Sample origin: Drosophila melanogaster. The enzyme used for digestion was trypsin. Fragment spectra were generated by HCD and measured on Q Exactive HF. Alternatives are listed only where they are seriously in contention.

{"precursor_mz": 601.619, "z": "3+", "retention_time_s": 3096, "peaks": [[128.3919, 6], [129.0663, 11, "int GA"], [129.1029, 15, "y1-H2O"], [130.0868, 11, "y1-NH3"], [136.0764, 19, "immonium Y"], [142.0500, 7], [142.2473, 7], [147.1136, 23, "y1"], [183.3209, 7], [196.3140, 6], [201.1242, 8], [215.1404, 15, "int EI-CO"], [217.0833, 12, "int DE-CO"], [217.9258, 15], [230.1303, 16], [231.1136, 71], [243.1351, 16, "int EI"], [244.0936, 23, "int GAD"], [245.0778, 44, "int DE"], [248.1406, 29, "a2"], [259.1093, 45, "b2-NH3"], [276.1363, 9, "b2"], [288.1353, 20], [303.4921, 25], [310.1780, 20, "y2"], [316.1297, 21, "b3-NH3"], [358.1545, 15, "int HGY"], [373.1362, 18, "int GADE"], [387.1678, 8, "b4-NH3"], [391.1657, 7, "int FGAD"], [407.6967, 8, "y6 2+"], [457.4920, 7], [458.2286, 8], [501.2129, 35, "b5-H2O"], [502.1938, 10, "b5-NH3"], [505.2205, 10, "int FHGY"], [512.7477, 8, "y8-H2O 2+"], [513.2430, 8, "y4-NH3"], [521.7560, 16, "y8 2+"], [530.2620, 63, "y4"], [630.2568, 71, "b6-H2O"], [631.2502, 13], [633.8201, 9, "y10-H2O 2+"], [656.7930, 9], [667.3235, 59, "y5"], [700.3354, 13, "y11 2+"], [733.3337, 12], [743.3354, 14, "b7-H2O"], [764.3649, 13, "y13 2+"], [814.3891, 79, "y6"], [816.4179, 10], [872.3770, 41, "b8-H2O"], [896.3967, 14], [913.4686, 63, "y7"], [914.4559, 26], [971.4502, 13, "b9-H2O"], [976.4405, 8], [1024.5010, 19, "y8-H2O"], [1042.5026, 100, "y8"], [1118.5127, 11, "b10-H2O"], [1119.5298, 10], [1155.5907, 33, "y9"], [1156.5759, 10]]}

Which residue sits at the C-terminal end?
That is lysine (K).

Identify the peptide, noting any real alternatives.
QFGADEIEVFHGYYK - firm, 99%

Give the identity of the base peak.
Identity of m/z 1042.5026: y8 - the last 8 residues (EVFHGYYK), charge 1+.

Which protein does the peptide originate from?
Thioredoxin reductase 1, mitochondrial (Trxr1, P91938), residues 490 to 504.

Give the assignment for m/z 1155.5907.
Ion: y9. m/z: 1155.5907. Corresponds to the last 9 residues (IEVFHGYYK), charge 1+.

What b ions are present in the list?
b2.